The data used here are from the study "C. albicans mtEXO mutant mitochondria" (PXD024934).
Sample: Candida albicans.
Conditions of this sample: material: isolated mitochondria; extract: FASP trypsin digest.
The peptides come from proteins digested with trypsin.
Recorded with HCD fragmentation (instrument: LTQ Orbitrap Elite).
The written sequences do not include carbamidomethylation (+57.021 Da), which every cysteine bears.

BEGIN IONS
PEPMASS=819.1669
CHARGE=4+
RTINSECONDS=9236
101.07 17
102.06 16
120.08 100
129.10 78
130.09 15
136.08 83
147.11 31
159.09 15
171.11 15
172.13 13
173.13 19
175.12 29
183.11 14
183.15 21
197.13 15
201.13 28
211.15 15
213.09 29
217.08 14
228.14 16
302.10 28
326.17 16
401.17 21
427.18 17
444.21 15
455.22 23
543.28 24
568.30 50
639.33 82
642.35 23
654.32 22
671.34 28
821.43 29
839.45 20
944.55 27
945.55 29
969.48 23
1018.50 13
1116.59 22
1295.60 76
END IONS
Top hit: VTDNLQPDLELVDDAVKIPDEDSIAMVYR, probability 90%
Elemental formula: C142H229N35O51S | Mass error: +8.0 ppm | Intensity explained: 62% | Bonds covered: 8 of 28 | From protein: Cysteine synthase 1 (CAALFM_C704210CA, A0A1D8PRJ1) | Species: Candida albicans
Interpreted peaks: 101.07 imm Q, 102.06 imm E, 136.08 imm Y, 171.11 int(AV), 173.13 a2, 175.12 y1, 183.11 b2-H2O, 183.15 int(IP-CO), 201.13 b2, 211.15 int(IP), 213.09 int(PD), 217.08 int(TD), 228.14 int(NL), 302.10 int(DDA), 326.17 int(PDL), 401.17 int(VDDA), 444.21 int(TDNL), 455.22 int(PDLE), 543.28 b5, 568.30 y4, 639.33 y5, 654.32 b6-NH3, 671.34 b6, 839.45 y7, 1295.60 y11